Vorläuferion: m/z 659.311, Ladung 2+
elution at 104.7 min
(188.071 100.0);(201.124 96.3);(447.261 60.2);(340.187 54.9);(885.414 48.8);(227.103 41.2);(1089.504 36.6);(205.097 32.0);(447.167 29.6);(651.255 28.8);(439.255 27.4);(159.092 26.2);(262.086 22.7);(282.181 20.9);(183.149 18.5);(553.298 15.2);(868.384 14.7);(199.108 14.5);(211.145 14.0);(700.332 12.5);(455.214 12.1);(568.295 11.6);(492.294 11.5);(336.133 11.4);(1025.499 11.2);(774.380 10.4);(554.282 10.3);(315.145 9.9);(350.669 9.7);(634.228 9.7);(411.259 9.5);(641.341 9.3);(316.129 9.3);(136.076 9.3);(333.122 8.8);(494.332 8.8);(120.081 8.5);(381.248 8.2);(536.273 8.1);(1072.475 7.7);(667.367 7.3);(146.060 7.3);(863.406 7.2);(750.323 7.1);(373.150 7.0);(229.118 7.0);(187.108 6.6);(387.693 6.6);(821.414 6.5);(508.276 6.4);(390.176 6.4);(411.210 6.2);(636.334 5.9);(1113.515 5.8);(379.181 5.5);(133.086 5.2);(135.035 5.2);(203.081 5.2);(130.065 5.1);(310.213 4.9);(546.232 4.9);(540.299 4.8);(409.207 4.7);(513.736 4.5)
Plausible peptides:
  DIPELVNM(+15.99)GQW, probability 99%
Modified residues: oxidation on M8
Calculated mass: 1316.6071 Da
Order taken from the database: D1-I2, P3-E4, N7-M8, G9-Q10
Assignments: y_1 205.097; y_3 390.176; y_5 651.255; y_6 750.323; y_7 863.406; y_9 1089.504; b_2 229.118; b_4 455.214; b_5 568.295; b_6 667.367; b_10 1113.515; y_2-H2O 315.145; y_2-NH3 316.129; y_3-NH3 373.150; y_5-NH3 634.228; y_9-CH4SO 1025.499; y_9-NH3 1072.475; a_2 201.124; a_5 540.299; internal-M(+15.99)GQ 333.122; internal-IPE 340.187; internal-PELV 439.255; internal-NM(+15.99)GQ 447.167; internal-PELVN 553.298; internal-PELVNM(+15.99) 700.332; imm(W) 159.092

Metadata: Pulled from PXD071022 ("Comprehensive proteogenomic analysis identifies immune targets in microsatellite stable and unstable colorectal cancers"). The sample originates from Homo sapiens. Sample details: material: primary tumor tissue (large intestine); clinical group: colorectal adenocarcinoma; extract: HLA class I peptides (W6/32 immunoprecipitation). Note that the peptides were measured with no protease digestion. Run on Orbitrap Ascend.